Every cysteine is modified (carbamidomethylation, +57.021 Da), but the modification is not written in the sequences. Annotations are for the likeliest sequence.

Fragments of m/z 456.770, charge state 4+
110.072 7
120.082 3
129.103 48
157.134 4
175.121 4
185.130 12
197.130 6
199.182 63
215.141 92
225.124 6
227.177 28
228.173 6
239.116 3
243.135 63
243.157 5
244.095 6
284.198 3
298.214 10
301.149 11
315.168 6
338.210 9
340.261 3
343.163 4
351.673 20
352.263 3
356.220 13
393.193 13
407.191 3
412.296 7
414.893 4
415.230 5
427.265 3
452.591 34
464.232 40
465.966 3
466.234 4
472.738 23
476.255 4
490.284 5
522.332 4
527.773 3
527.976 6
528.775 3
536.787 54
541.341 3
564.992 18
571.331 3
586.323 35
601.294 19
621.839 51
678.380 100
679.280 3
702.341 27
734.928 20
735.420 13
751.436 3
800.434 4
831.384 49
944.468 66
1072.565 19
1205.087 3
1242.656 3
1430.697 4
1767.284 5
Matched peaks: 110.072: imm H | 157.134: internal-LA-CO | 175.121: y1 | 185.130: internal-LA | 199.182: internal-LI-CO | 215.141: a2 | 225.124: b2-H2O | 227.177: internal-LI | 228.173: internal-VK | 239.116: internal-TH | 243.135: b2 | 284.198: internal-LAV | 298.214: internal-ILA | 301.149: y5 2+ | 338.210: b3-H2O | 340.261: internal-LIL | 343.163: y6-NH3 2+ | 351.673: y6 2+ | 356.220: b3 | 393.193: y3 | 407.191: y7-H2O 2+ | 412.296: internal-LAVK | 414.893: y11 3+ | 415.230: y11 3+ isotope | 452.591: y12 3+ | 464.232: y4 | 472.738: y8 2+ | 490.284: y13 3+ | 527.773: y9-H2O 2+ | 527.976: y14 3+ | 536.787: y9 2+ | 586.323: y10 2+ | 601.294: y5 | 621.839: y11 2+ | 678.380: y12 2+ | 702.341: y6 | 734.928: y13 2+ | 751.436: b14-NH3 2+ | 831.384: y7 | 944.468: y8 | 1072.565: y9 | 1242.656: y11
Best candidate: IELILAVKLETHASMR (confidence 0.99)
Modified residues: none; Matched intensity: 86%; Species: Homo sapiens; Precursor neutral mass: 1823.051 Da; Order not fixed by the main ion series: I1-E2, S14-M15

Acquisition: The biological material was derived from Homo sapiens. Peptides were generated by digestion with trypsin. Fragmentation type: HCD.